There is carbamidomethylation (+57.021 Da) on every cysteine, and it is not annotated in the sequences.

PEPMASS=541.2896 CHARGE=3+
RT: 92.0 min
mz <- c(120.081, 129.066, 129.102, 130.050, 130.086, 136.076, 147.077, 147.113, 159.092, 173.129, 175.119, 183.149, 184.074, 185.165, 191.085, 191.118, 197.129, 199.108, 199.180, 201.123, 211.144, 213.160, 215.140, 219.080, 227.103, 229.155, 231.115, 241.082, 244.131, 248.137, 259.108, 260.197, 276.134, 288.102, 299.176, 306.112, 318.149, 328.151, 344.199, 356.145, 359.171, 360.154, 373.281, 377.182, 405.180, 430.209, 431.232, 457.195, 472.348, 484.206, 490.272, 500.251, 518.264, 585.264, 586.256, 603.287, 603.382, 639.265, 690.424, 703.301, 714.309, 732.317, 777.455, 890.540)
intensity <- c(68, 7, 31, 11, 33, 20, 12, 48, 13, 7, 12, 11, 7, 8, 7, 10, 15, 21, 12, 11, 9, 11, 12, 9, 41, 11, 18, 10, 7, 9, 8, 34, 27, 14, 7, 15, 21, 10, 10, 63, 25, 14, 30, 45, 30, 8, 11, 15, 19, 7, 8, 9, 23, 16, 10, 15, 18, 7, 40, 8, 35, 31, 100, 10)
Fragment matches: 147.113: y1 +K, 260.197: y2 +I, 373.281: y3 +L, 472.348: y4 +V, 603.382: y5 +M, 690.424: y6 +S, 777.455: y7 +S, 890.540: y8 +I, 276.134: b2 +QF, 377.182: b3 +T, 732.317: b6 +PEE, 129.102: y1-H2O, 130.086: y1-NH3, 259.108: b2-NH3, 359.171: b3-H2O, 360.154: b3-NH3, 585.264: b5-H2O, 586.256: b5-NH3, 714.309: b6-H2O, 248.137: a2, 173.129: IS-CO internal, 185.165: VL-CO internal, 191.085: SM-CO internal, 199.108: TP internal, 201.123: IS internal, 213.160: VL internal, 219.080: SM internal, 227.103: PE internal, 231.115: MV internal, 288.102: SSM-H2O internal, 306.112: SSM internal, 318.149: SMV internal, 328.151: TPE internal, 344.199: MVL internal, 356.145: PEE internal, 405.180: SSMV internal, 431.232: SMVL internal, 457.195: TPEE internal, 120.081: Imm-F
Suggested sequence: QFTPEEISSMVLIK (0.99)
Modifications: none | Calculated monoisotopic mass: 1620.8433 Da | Precursor mass error: +2.3 ppm | Matched intensity: 78% | Cleavages seen: 10 of 13 | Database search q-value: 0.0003

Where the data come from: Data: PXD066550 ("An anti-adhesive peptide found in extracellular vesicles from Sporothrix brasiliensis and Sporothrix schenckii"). This sample is of Sporothrix sp. origin. The protease used was trypsin. MS instrument: Orbitrap Exploris 480 | fragmentation: HCD.